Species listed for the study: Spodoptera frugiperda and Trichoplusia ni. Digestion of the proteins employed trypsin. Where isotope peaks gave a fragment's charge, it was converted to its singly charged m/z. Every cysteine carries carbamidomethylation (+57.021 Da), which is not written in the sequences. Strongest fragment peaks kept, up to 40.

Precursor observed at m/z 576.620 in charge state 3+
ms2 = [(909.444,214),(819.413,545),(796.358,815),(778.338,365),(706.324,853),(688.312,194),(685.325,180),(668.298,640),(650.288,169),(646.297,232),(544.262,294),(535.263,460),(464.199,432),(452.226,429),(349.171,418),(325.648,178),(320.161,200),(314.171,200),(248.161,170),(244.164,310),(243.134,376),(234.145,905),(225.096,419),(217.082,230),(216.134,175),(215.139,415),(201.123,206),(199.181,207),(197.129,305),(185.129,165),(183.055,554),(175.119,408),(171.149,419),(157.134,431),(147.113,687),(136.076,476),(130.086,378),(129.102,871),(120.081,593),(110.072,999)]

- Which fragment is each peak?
  imm. H (110.072), y1-H2O (129.102), y1-NH3 (130.086), y1 (147.113), SL internal (201.123), IE-CO internal (215.139), y2-H2O (216.134), TD internal (217.082), b2 (225.096), y2 (234.145), IE internal (243.134), b6-H2O++ (325.648), y3 (349.171), b4 (452.226), y4 (464.199), b5-H2O (535.263), b6-H2O (650.288), b6 (668.298), y6-H2O (688.312), y6 (706.324), b7 (796.358), y7 (819.413), b8 (909.444)

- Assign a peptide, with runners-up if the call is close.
  HSLNTDQLIEIDDSK (confidence 0.99)